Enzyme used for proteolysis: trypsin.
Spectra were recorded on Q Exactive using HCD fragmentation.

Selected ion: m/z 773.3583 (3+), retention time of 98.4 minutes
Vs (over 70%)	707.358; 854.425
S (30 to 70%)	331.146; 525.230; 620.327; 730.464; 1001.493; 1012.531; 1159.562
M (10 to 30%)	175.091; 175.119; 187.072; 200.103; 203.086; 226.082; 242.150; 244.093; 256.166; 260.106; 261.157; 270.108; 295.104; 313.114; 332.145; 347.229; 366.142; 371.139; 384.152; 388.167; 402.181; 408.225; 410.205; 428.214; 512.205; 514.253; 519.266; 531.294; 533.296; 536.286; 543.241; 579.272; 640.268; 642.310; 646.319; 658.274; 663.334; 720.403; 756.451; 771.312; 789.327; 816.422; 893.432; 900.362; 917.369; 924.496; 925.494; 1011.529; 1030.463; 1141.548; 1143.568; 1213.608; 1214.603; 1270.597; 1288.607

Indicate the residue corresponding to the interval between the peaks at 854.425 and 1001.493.
Delta = 147.068; match: phenylalanine (F) (residue mass 147.068).

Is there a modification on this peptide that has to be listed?
Nope.

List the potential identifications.
ENSAQQMQIEGTFFSSGETVK
Confidence in the match: 0.99

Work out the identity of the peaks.
347.23 is y3; 533.30 is y5; 620.33 is y6; 707.36 is y7; 854.43 is y8; 1001.49 is y9; 1159.56 is y11; 1288.61 is y12; 244.09 is b2; 658.27 is b6; 789.33 is b7; 917.37 is b8; 1030.46 is b9; 1141.55 is y11-H2O; 1270.60 is y12-H2O; 226.08 is b2-H2O; 313.11 is b3-H2O; 384.15 is b4-H2O; 512.21 is b5-H2O; 640.27 is b6-H2O; 771.31 is b7-H2O; 900.36 is b8-NH3; 187.07 is EG internal; 200.10 is AQ internal; 242.15 is QI internal; 260.11 is QM internal; 388.17 is QQM internal; 428.21 is QIEG internal